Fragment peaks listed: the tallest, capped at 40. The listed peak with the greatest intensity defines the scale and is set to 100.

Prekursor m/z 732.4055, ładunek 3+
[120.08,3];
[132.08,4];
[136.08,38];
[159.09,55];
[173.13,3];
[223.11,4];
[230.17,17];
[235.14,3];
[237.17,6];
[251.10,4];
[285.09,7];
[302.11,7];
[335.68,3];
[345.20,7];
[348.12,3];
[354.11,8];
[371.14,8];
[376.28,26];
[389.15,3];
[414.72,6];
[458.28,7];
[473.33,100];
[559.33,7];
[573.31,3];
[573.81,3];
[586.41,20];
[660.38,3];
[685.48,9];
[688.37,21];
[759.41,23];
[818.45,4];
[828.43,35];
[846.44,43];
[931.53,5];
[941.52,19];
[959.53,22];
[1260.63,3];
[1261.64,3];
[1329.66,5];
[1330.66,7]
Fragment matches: 136.08 is imm. Y, 159.09 is imm. W, 223.11 is internal SY-CO, 230.17 is whole tag, 237.17 is y2++, 251.10 is internal SY, 302.11 is internal WD, 345.20 is b1, 371.14 is internal WDS-H2O, 376.28 is y1, 389.15 is internal WDS, 458.28 is b2, 473.33 is y2, 559.33 is b3, 586.41 is y3, 660.38 is a4, 685.48 is y4, 688.37 is b4, 759.41 is b5, 818.45 is a6, 828.43 is b6-H2O, 846.44 is b6, 931.53 is a7, 941.52 is b7-H2O, 959.53 is b7, 1260.63 is b9, 1261.64 is b9 isotope, 1329.66 is b10-H2O, 1330.66 is b10-H2O isotope
Best hit: (+229.16)-DITEASIWDSYVLPK(+229.16)
Estimated confidence: 99%
Mods: a TMT 6/10/11-plex tag on the N-terminus and a TMT 6/10/11-plex tag on K15
Elemental formula: C96[13C]8H161N19[15N]2O30
Share of listed intensity explained: 92%
Bonds covered: 12 of 14
Protein's organism: Drosophila melanogaster
Neutral mass: 2194.195 Da

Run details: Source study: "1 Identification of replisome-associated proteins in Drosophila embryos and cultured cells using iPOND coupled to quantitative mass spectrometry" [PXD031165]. Sample organism: Drosophila melanogaster. Recorded for this sample: extract: iPOND streptavidin pull-down of EdU-labelled nascent chromatin; multiplexed conditions: EdU pulse and thymidine chase replicates. Protease used: trypsin. The data were collected using HCD fragmentation.